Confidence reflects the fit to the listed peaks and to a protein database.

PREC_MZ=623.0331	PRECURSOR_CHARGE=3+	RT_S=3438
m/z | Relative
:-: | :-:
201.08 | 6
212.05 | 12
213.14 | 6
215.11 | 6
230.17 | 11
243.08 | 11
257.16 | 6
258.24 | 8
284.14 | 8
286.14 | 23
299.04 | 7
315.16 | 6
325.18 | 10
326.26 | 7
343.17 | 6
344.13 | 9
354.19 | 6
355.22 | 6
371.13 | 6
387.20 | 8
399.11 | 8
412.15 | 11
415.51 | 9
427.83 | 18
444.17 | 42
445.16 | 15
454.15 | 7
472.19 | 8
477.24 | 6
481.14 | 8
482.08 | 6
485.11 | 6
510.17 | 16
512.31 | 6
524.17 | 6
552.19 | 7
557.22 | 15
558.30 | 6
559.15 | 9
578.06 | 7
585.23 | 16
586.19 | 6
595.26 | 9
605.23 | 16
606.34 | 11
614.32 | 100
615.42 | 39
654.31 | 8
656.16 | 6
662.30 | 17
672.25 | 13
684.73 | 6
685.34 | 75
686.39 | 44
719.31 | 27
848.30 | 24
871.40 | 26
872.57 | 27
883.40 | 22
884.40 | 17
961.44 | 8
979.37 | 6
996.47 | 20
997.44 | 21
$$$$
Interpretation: TKLEISPNLWAGIGLVR [0.99]
PTMs: none | Precursor mass error: +2.5 ppm | Intensity explained: 54% | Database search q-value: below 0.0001 | Taxon: Bacillus subtilis | Order taken from the database: T1-K2, P7-L9, G12-I13, L15-R17
Annotation: 212.05 b2-H2O, 230.17 b2, 315.16 a3, 325.18 b3-H2O, 343.17 b3, 387.20 y3, 444.17 y4, 445.16 y4 M+1, 454.15 b4-H2O, 472.19 b4, 557.22 y5 or a5, 585.23 b5, 586.19 b5 M+1, 614.32 y6, 615.42 y6 M+1, 654.31 b6-H2O, 672.25 b6, 685.34 y7, 686.39 y7 M+1, 871.40 y8, 883.40 b8 or y16 2+, 996.47 b9

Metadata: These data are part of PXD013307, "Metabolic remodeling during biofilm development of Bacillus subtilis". This one is from Bacillus subtilis subsp. subtilis NCIB 3610 = ATCC 6051 = DSM 10. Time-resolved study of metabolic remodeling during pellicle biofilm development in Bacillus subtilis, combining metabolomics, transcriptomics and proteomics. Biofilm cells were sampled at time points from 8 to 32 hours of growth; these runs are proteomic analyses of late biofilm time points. Sample details: strain: NCIB 3610; material: pellicle biofilm cells; time: 28 h. Protease: trypsin. Peptide fragmentation: HCD. Fragment masses are of low resolution, good to about 0.5 m/z.